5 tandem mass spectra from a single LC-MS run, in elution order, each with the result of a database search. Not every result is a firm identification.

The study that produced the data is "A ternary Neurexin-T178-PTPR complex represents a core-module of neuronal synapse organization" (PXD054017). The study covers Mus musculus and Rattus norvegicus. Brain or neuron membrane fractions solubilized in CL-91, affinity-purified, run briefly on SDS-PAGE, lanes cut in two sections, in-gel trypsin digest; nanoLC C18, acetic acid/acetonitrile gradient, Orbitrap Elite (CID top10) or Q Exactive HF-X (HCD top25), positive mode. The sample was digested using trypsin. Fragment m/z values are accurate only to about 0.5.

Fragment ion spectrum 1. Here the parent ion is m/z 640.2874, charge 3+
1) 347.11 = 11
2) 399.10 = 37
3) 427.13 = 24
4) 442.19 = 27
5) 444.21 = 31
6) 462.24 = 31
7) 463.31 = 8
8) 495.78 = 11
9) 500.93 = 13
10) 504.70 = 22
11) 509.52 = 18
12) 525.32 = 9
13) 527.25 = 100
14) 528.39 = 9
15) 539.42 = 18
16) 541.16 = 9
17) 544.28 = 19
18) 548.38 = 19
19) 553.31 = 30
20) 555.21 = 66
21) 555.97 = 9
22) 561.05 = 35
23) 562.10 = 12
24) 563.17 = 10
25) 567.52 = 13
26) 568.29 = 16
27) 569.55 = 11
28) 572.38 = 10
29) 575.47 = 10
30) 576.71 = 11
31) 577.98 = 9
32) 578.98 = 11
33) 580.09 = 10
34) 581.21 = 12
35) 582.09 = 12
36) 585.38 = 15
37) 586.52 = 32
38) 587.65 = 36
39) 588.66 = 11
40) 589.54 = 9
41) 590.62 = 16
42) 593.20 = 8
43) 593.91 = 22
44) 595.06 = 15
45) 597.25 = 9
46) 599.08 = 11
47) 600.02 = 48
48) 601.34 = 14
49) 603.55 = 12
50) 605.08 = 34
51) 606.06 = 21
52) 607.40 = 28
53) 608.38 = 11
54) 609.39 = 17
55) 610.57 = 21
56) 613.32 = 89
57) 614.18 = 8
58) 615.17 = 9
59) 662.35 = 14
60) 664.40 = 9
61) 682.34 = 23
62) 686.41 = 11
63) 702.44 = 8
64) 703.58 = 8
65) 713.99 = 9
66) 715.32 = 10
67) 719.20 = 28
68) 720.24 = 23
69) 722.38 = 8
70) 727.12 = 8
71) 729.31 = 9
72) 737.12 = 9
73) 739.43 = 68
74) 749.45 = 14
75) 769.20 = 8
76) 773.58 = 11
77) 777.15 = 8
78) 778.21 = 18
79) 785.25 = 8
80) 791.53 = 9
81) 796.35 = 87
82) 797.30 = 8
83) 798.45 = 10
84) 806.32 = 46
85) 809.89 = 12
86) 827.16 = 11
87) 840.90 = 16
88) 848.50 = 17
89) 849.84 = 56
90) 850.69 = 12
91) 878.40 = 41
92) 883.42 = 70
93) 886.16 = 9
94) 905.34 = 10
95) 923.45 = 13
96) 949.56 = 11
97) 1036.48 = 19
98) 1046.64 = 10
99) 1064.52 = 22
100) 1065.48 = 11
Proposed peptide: YGSGGGSKGGS[+27.9949]ISGGGYGSGGGK
Estimated confidence: weak
Also possible: YGSGGGS[+27.9949]KGGSISGGGYGSGGGK [very weak]
Positional isomers that this scan does not fully resolve.
Labelled peaks for the leading candidate:
| m/z | ion |
|---|---|
| 613.32 | y15++ |
| 796.35 | y10 |
| 883.42 | y11 |
| 739.43 | y9 |
| 849.84 | y21++ |
| 806.32 | y20++ |
| 878.40 | y22++ |
| 462.24 | y6 |
| 442.19 | y11++ |
| 682.34 | y8 |
| 1036.48 | b12 |
| 923.45 | b11 |
| 729.31 | b17++ |
| 797.30 | y10 13C |
| 463.31 | y6 13C |
| 722.38 | y9-NH3 |

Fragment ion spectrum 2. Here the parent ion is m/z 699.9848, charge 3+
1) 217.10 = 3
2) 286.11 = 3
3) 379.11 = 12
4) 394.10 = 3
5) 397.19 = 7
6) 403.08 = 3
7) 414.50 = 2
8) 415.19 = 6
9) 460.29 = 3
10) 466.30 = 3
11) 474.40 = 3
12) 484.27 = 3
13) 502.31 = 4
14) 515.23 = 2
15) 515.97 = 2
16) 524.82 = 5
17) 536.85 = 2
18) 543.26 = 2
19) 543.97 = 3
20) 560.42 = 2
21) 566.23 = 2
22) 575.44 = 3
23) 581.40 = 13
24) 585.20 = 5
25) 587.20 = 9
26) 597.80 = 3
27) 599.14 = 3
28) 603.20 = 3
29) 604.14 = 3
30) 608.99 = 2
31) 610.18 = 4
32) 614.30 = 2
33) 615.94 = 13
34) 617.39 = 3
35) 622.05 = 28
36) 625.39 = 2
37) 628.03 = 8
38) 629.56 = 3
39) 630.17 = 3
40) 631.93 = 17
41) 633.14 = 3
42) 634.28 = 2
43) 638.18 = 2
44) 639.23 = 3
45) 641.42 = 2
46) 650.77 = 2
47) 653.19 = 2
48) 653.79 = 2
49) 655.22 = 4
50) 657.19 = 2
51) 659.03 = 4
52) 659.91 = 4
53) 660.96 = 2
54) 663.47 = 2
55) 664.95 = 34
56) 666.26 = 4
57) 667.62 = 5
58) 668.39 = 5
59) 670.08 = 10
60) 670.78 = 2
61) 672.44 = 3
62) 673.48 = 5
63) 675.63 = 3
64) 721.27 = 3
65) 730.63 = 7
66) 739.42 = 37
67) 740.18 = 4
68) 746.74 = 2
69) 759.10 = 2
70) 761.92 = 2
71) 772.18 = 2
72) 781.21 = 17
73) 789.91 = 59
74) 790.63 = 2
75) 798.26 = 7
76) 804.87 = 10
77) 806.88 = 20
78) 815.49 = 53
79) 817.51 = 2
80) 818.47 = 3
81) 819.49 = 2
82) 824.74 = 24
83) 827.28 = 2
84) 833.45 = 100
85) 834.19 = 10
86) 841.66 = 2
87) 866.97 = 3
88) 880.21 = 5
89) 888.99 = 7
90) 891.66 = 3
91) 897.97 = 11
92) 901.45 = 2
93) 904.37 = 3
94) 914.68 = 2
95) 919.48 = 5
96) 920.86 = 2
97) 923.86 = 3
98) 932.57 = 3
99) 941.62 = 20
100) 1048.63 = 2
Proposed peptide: ESSESTNTTIEDEDTK[+57.0215]VR
Estimated confidence: weak
Also possible: ESSESTNTTIEDED[+57.0215]TKVR [very weak]
Positional isomers that this scan does not fully resolve.
Labelled peaks for the leading candidate:
| m/z | ion |
|---|---|
| 833.45 | y14++ |
| 789.91 | y13++ |
| 739.42 | y12++ |
| 824.74 | y14-H2O++ or y14-NH3++ |
| 941.62 | y16++ |
| 781.21 | y13-H2O++ or y13-NH3++ |
| 631.93 | y10++ |
| 581.40 | y9++ or b11-H2O++ |
| 897.97 | y15++ |
| 919.48 | y7 |
| 217.10 | b2 |

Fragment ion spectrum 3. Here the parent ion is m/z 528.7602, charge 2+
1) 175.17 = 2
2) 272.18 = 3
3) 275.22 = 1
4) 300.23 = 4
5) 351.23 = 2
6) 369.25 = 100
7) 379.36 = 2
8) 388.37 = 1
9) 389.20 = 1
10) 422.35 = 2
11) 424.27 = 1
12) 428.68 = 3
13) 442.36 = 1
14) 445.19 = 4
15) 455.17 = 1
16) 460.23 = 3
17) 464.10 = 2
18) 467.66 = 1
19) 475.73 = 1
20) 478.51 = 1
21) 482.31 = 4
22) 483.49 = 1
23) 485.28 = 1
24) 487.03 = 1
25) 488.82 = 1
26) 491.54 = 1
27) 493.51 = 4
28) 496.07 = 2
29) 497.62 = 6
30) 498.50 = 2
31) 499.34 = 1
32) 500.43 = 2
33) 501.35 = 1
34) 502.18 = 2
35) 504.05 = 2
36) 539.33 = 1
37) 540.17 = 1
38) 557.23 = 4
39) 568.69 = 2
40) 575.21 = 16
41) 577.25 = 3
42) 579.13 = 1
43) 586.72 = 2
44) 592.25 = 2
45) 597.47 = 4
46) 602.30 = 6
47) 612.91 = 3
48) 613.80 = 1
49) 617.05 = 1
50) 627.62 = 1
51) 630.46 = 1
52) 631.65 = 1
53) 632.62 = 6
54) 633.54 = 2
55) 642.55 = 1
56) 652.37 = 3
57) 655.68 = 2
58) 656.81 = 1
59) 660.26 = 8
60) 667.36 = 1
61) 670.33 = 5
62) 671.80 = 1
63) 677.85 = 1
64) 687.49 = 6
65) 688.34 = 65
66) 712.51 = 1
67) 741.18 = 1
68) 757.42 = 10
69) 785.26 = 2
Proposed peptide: [+27.9949]-TAVC[+57.0215]DIPPR
Estimated confidence: strong
Chemical formula: C44H73N13O15S | Calculated monoisotopic mass: 1055.5070 Da | Precursor error: -1.1 ppm | Order taken from the database: T1-V3, P7-R9
Labelled peaks:
| m/z | ion |
|---|---|
| 369.25 | y3 |
| 688.34 | b6 |
| 575.21 | b5 |
| 757.42 | y6 |
| 670.33 | b6-H2O |
| 597.47 | y5 |
| 557.23 | b5-H2O |
| 482.31 | y4 |
| 300.23 | b3 |
| 460.23 | b4 |
| 351.23 | y3-H2O |
| 483.49 | y4 13C |

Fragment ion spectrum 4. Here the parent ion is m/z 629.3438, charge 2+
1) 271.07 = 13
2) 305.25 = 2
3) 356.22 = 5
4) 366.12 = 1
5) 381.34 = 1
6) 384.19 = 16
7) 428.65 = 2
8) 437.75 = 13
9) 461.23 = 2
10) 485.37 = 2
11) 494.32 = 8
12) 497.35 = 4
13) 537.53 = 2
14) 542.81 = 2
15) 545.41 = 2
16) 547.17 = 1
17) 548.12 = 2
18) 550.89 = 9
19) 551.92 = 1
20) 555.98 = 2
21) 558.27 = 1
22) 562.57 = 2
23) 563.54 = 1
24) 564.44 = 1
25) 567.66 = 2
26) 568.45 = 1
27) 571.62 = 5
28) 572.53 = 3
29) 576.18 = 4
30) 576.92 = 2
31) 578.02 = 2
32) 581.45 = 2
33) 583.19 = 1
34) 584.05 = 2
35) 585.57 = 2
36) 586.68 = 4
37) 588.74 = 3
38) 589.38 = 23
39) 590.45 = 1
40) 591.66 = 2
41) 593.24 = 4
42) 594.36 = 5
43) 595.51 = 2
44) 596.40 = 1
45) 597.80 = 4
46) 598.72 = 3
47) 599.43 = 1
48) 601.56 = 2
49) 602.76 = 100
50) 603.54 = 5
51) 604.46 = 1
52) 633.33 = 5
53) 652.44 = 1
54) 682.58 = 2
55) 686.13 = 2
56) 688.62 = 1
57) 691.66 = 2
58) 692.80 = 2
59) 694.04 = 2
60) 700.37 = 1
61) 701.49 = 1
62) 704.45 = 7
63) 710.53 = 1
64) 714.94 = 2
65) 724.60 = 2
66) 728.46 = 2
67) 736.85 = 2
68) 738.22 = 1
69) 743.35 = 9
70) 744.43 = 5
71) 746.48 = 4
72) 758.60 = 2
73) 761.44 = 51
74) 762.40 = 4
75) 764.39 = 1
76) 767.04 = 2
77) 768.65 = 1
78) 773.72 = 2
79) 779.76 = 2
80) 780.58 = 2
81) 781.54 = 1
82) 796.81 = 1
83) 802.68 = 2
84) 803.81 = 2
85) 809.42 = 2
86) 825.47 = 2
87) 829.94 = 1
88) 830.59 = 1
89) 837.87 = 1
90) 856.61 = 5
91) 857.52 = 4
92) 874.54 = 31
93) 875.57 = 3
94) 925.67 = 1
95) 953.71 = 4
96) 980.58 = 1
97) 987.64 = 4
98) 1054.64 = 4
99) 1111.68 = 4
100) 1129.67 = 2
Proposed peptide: [+27.9949]-ELIIGDRQTGK
Estimated confidence: strong
Chemical formula: C53H92N16O19 | Calculated monoisotopic mass: 1256.6725 Da | Precursor error: +0.5 ppm | Order taken from the database: Q8-T9
Labelled peaks:
| m/z | ion |
|---|---|
| 761.44 | y7 |
| 874.54 | y8 |
| 589.38 | y5 |
| 384.19 | b3 |
| 437.75 | y8++ |
| 271.07 | b2 |
| 550.89 | y10++ |
| 743.35 | y7-H2O |
| 494.32 | y9++ |
| 704.45 | y6 |
| 856.61 | y8-H2O |
| 356.22 | a3 |
| 762.40 | y7 13C |
| 1054.64 | b9 |
| 1111.68 | b10 |
| 497.35 | b4 |
| 987.64 | y9 |
| 875.57 | y8 13C |
| 825.47 | b7 |
| 590.45 | y5 13C |

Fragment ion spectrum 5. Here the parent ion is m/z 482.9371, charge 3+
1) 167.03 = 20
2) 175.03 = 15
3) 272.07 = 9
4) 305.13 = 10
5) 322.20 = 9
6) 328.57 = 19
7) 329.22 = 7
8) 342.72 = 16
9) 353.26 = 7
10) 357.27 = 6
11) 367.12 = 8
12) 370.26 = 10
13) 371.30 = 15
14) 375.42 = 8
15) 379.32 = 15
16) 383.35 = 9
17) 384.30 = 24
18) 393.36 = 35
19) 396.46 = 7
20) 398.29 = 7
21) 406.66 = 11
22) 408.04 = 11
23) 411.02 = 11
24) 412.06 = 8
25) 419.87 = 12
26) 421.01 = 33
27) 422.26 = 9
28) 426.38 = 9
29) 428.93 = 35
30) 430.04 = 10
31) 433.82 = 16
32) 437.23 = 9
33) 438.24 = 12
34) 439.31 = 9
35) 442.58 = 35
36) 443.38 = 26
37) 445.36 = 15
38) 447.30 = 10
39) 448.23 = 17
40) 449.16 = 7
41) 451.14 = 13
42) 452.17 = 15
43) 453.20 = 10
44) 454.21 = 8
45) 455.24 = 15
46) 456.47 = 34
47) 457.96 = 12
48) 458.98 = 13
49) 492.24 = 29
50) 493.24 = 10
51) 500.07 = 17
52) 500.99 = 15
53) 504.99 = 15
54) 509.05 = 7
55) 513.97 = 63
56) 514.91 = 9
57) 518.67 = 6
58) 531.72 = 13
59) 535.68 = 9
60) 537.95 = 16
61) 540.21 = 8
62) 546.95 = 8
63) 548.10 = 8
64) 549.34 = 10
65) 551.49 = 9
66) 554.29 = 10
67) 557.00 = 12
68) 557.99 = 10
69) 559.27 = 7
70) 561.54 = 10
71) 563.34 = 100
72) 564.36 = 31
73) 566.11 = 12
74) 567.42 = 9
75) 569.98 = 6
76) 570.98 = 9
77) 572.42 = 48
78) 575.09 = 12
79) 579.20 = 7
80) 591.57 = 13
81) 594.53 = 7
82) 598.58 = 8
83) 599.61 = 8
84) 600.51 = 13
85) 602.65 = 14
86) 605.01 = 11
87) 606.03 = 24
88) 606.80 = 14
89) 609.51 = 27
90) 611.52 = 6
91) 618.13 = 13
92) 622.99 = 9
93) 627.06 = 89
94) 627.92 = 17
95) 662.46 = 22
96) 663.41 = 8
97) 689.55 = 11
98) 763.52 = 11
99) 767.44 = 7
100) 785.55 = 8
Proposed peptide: H[+57.0215]GRYLTVAAVFR
Estimated confidence: weak
Also possible: [+57.0215]-HGRYLTVAAVFR [very weak]
Positional isomers that this scan does not fully resolve.
Labelled peaks for the leading candidate:
| m/z | ion |
|---|---|
| 563.34 | y5 |
| 627.06 | y11++ |
| 513.97 | b9++ |
| 393.36 | b6++ |
| 442.58 | b7++ |
| 421.01 | y3 |
| 564.36 | y5 13C |
| 492.24 | y4 |
| 662.46 | y6 |
| 167.03 | a1 |
| 175.03 | y1 |
| 763.52 | y7 |
| 408.04 | b3 |
| 493.24 | y4 13C |
| 322.20 | y2 |
| 663.41 | y6 13C |
| 598.58 | y10++ |
| 767.44 | b6-H2O |